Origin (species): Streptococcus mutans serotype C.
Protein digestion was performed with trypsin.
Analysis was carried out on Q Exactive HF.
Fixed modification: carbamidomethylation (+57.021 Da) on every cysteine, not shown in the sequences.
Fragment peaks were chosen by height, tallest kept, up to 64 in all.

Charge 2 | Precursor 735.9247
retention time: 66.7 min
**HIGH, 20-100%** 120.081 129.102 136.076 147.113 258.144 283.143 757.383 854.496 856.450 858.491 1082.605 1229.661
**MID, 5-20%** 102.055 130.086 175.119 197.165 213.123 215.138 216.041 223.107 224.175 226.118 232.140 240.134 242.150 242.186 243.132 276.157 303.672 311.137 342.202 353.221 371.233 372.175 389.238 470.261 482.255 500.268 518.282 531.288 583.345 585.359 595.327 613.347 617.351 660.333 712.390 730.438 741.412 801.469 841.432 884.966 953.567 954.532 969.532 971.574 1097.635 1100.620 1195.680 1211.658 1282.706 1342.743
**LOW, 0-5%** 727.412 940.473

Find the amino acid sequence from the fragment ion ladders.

The precursor is at m/z 735.9247, its charge is 2+, and its neutral mass is 1469.835 Da.

y-ion ladder, read starting at the C-terminus, from H2O plus a proton (19.018):
y1 147.113: +128.095 = K
y2 276.157: +129.044 = E
y3 389.238: +113.081 = L/I
y4 518.282: +129.044 = E
y5 617.351: +99.069 = V
y6 730.438: +113.087 = L/I
y7 801.469: +71.031 = A
y8 858.491: +57.022 = G
y9 971.574: +113.083 = L/I
y10 1100.620: +129.046 = E
y11 1229.661: +129.041 = E
y12 1342.743: +113.082 = L/I
Last y -> MH+ (whole peptide): 128.10 = K

Reading from the N-terminal end, the b series starts at a proton (1.007):
b2 242.186: +241.179 = a gap, perhaps K + L/I
b3 371.233: +129.047 = E
b4 500.268: +129.035 = E
b(n) 741.412: +241.144 = a gap, perhaps L/I + Q
b(n) 854.496: +113.084 = L/I
b(n) 953.567: +99.071 = V
b(n) 1082.605: +129.038 = E
b(n) 1195.680: +113.075 = L/I
Spacing between the final b ion and MH+ minus water: 257.15 = a gap, perhaps E + K, or R + T

The peptide KLEEIGALVEIEK is the match, with a theoretical mass of 1469.834 Da. The steps do not tell L from I, so the letters chosen there are not shown by the ladders.

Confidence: 99%
Labelled peaks: 147.113 y1 | 276.157 y2 | 389.238 y3 | 518.282 y4 | 617.351 y5 | 730.438 y6 | 801.469 y7 | 858.491 y8 | 971.574 y9 | 1100.620 y10 | 1229.661 y11 | 1342.743 y12 | 242.186 b2 | 371.233 b3 | 500.268 b4 | 741.412 b7 | 854.496 b8 | 953.567 b9 | 1082.605 b10 | 1195.680 b11 | 129.102 y1-H2O | 130.086 y1-NH3 | 258.144 y2-H2O | 1211.658 y11-H2O | 224.175 b2-H2O | 353.221 b3-H2O | 482.255 b4-H2O | 727.412 precursor-NH3++ | 215.138 internal LE-CO | 242.150 internal IGA | 243.132 internal LE | 342.202 internal LVE | 372.175 internal LEE | 102.055 imm E
Likely interfering peptide: YFQGSVNEANKLVPEGIEGR (3+), giving 175.119 y1 | 232.140 y2 | 311.137 b2 | 531.288 y5 | 660.333 y6 | 757.383 y7 | 856.450 y8 | 969.532 y9 | 1097.635 y10 | 1282.706 y12